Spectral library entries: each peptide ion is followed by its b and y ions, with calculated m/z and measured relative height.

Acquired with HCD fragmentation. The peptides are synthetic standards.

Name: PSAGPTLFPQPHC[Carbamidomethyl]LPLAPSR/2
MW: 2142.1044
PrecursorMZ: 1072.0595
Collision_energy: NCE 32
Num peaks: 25
175.119 11 y1
256.129 3 b3
313.151 3 b4
359.204 19 y3
430.241 8 y4
511.251 6 b6
574.306 3 y10(2+)
624.335 16 b7
640.378 35 y6
686.861 9 y12(2+)
760.396 10 y13(2+)
771.404 21 b8
892.961 2 b17(2+)
913.492 10 y8
915.988 10 y16(2+)
944.499 8 y17(2+)
980.017 8 y18(2+)
996.515 7 b10
1023.533 9 y19(2+)
1050.551 6 y9
1147.604 38 y10
1275.663 3 y11
1372.715 100 y12
1503.741 7 b14
1519.784 23 y13

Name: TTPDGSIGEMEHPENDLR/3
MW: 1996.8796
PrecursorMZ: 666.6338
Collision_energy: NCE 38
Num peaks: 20
175.119 18 y1
203.103 13 b2
288.203 100 y2
300.155 3 b3
372.188 2 y6(2+)
440.717 8 y7(2+)
517.273 10 y4
559.236 2 b6
570.759 3 y9(2+)
646.315 9 y5
663.791 11 y11(2+)
720.333 3 y12(2+)
743.368 89 y6
763.849 3 y13(2+)
792.360 6 y14(2+)
880.427 25 y7
898.399 2 y16(2+)
1009.470 14 y8
1140.510 10 y9
1326.574 18 y11

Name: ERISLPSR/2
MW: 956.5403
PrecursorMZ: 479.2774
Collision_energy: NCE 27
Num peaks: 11
175.119 23 y1
286.151 11 b2
359.204 17 y3
399.235 1 b3
414.756 100 y7(2+)
472.288 5 y4
486.267 3 b4
559.320 17 y5
599.351 22 b5
672.404 22 y6
783.436 13 b7

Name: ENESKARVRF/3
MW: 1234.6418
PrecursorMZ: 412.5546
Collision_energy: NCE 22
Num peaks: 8
166.086 5 y1
244.093 9 b2
324.701 25 y5(2+)
388.748 16 y6(2+)
432.264 79 y7(2+)
496.785 100 y8(2+)
535.789 13 b9(2+)
553.807 57 y9(2+)

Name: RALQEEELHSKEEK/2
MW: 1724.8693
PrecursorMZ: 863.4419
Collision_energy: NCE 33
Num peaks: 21
147.113 3 y1
276.155 14 y2
405.198 22 y3
469.288 3 b4
533.293 23 y4
553.783 22 b9(2+)
597.299 21 b10(2+)
598.331 10 b5
620.325 34 y5
661.347 54 b11(2+)
725.868 69 b12(2+)
727.373 12 b6
757.384 18 y6
790.389 100 b13(2+)
856.416 33 b7
870.468 9 y7
969.500 34 b8
1106.559 49 b9
1193.591 18 b10
1321.686 17 b11
1450.729 5 b12

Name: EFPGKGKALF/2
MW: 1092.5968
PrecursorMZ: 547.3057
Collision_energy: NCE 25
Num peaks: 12
166.086 5 y1
277.118 12 b2
279.170 3 y2
409.250 100 y8(2+)
464.766 3 b9(2+)
482.784 10 y9(2+)
535.324 4 y5
663.419 1 y6
720.440 5 y7
815.441 1 b8
817.493 41 y8
928.525 2 b9

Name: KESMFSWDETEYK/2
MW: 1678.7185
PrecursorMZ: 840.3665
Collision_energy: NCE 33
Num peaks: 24
147.113 46 y1
258.145 31 b2
310.176 100 y2
345.177 15 b3
439.219 15 y3
476.217 15 b4
540.266 39 y4
621.261 7 b10(2+)
623.286 14 b5
669.309 36 y5
710.318 12 b6
784.336 37 y6
896.397 12 b7
970.415 31 y7
1011.424 15 b8
1057.447 58 y8
1140.467 12 b9
1204.516 54 y9
1241.514 10 b10
1335.556 19 y10
1370.557 20 b11
1422.588 61 y11
1533.620 10 b12
1551.631 31 y12

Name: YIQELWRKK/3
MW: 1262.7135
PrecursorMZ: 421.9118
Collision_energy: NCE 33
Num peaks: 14
147.113 100 y1
275.208 32 y2
277.155 9 b2
309.198 9 y4(2+)
365.740 14 y5(2+)
405.213 5 b3
430.261 14 y6(2+)
431.309 36 y3
494.290 41 y7(2+)
550.832 36 y8(2+)
617.388 95 y4
730.472 95 y5
859.515 100 y6
987.573 18 y7